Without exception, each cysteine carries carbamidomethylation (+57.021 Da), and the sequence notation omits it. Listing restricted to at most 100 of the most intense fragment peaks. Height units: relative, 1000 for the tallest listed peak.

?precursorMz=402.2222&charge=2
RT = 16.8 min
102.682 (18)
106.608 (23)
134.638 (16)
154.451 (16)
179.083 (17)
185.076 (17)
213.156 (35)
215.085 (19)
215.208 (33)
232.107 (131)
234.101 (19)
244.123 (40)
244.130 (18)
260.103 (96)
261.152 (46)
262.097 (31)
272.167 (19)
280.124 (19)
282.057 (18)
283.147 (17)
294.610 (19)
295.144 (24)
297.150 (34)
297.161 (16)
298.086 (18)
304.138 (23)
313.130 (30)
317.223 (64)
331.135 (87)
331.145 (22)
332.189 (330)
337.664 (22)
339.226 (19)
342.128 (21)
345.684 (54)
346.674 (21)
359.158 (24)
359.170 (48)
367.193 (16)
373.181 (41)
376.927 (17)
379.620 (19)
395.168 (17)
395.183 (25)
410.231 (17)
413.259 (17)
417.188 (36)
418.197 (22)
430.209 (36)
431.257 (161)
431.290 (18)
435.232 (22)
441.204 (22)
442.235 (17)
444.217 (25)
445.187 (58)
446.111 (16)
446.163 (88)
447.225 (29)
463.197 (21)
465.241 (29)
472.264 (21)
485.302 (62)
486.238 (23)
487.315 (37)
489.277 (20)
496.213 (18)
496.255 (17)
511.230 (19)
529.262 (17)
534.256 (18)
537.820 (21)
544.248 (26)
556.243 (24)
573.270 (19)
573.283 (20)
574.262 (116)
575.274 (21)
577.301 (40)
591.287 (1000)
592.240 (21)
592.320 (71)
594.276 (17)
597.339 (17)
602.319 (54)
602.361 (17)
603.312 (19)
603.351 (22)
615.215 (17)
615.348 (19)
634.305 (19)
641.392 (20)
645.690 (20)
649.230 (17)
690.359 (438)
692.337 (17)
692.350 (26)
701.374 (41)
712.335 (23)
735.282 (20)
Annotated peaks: 261.15 = y2, 332.19 = y3, 431.26 = y4, 591.29 = y5, 690.36 = y6, 345.68 = y6^2, 213.16 = b2, 373.18 = b3, 472.26 = b4, 244.13 = y2-NH3, 574.26 = y5-NH3, 232.11 = internal VC-CO, 260.10 = internal VC, 359.17 = internal VCV, 430.21 = internal VCVA
Matches: {"IVCVANK": "very likely"}
Molecular formula: C34H62N10O10S
Theoretical neutral mass: 802.4371 Da
Bond coverage: 5 of 6
Precursor neutral mass: 802.430 Da

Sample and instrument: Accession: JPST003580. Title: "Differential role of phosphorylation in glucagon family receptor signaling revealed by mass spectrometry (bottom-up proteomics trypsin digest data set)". Biological source: Homo sapiens. The study asks which C-terminal tail residues of glucagon-family class B1 GPCRs (GCGR, GIPR, GLP-1R) become phosphorylated after agonist stimulation. In this bottom-up dataset, HEK293-derived cells transiently expressing FLAG-tagged GCGR or GIPR were stimulated for 10 min with 1 µM native peptide agonist or DMSO vehicle. In a further GCGR experiment, cells were treated with a biotinylated agonist or antagonist and the receptor was enriched on streptavidin. Receptors were immunoprecipitated or enriched and digested with trypsin for phosphopeptide quantification. Sample conditions: strain: FreeStyle 293-F; material: cells; treatment: vehicle (DMSO); time: 10 min. Peptides were generated by digestion with trypsin.